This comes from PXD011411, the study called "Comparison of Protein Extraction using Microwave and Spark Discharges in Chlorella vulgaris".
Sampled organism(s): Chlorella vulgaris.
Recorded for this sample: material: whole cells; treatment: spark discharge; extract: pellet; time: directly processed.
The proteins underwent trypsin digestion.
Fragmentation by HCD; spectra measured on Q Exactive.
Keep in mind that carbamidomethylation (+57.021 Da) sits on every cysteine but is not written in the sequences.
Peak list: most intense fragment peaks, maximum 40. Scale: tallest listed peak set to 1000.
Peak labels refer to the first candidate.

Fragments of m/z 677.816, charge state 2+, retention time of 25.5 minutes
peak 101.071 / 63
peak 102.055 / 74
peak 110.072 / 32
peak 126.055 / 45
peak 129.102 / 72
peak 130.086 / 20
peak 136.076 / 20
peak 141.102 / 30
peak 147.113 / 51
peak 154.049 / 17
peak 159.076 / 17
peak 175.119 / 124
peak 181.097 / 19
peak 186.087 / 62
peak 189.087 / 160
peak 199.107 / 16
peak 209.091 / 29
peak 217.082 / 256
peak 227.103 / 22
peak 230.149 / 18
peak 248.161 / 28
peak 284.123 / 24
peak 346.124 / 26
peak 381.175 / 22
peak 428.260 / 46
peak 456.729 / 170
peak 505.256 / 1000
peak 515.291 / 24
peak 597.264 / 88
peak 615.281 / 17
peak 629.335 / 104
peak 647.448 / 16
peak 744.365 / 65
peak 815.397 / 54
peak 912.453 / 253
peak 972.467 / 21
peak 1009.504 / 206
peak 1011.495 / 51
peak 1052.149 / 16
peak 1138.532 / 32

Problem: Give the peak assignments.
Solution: Imm-E (102.06) | y1 (175.12) | a2 (189.09) | EP-CO internal (199.11) | EP-H2O internal (209.09) | b2 (217.08) | EP internal (227.10) | PAD internal (284.12) | b3 (346.12) | PPAD internal (381.18) | y4 (428.26) | y9^2+ (456.73) | y10^2+ (505.26) | y5 (515.29) | y6 (629.34) | y7 (744.37) | y8 (815.40) | y9 (912.45) | y10 (1009.50)

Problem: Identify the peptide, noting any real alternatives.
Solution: SEEPPADNSGPVR
Certainty: 0.99
Other contenders: none in contention